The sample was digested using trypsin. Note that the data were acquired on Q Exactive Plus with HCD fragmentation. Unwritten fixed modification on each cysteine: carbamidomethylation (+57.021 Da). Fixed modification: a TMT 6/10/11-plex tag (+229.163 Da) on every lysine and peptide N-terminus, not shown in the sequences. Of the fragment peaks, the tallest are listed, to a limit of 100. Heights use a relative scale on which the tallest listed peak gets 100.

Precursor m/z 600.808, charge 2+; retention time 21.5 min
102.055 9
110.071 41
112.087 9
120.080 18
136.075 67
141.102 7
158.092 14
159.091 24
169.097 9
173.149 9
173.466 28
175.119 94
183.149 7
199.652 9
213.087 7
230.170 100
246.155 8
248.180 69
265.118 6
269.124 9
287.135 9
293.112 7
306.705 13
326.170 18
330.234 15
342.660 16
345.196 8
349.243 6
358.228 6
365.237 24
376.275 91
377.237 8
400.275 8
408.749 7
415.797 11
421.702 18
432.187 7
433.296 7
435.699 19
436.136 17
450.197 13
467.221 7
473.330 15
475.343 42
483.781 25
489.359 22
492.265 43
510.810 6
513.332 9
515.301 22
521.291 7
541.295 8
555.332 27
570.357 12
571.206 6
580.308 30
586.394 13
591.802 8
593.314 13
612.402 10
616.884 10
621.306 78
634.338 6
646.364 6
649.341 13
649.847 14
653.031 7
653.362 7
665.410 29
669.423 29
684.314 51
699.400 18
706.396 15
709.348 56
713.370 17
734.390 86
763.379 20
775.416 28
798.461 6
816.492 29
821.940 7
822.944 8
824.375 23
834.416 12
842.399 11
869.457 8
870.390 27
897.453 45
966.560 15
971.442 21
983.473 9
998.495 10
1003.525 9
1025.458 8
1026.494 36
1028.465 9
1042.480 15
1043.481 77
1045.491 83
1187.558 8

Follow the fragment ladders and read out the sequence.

The 2+ precursor ion, m/z 600.808, has neutral mass 1199.601 Da.

Stepping through the y ions from the C-terminus, beginning from water plus a proton (19.018):
y1 175.119: +156.101 = R
y3 467.221: +292.102 = a gap (could be E + Y, in either order)
y4 580.308: +113.087 = L/I
y5 709.348: +129.040 = E
y6 824.375: +115.027 = D
Gap from the last y ion to MH+: 376.23 = F with the terminal +229.16

b ladder (N-terminus first), start = proton (1.007):
b1 377.237: +376.230 = F with the terminal +229.16
b2 492.265: +115.028 = D
b3 621.306: +129.041 = E
b4 734.390: +113.084 = L/I
b5 897.453: +163.063 = Y
b6 1026.494: +129.041 = E
How far from the last b ion to MH+ minus water? 156.10 = R

The matched sequence, FDEIYER, has a theoretical mass of 1199.603 Da. The mass differences alone cannot distinguish L from I.

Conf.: 0.99
Matched peaks:
m/z 102.055: Imm-E
m/z 112.087: Imm-R-NH3
m/z 120.080: Imm-F
m/z 136.075: Imm-Y
m/z 158.092: y1-NH3
m/z 175.119: y1
m/z 230.170: whole tag
m/z 287.135: y2-NH3
m/z 349.243: a1
m/z 377.237: b1
m/z 450.197: y3-NH3
m/z 467.221: y3
m/z 492.265: b2
m/z 580.308: y4
m/z 591.802: precursor-H2O^2+
m/z 593.314: a3
m/z 621.306: b3
m/z 706.396: a4
m/z 709.348: y5
m/z 734.390: b4
m/z 824.375: y6
m/z 869.457: a5
m/z 897.453: b5
m/z 998.495: a6
m/z 1026.494: b6
Probably co-isolated: DHSDWIFGHVK [z=3] - y1 376.275, y2 475.343, y3 612.402, y4 669.423, b4 684.314, y5 816.492, b5 870.390, b6 983.473, b8 1187.558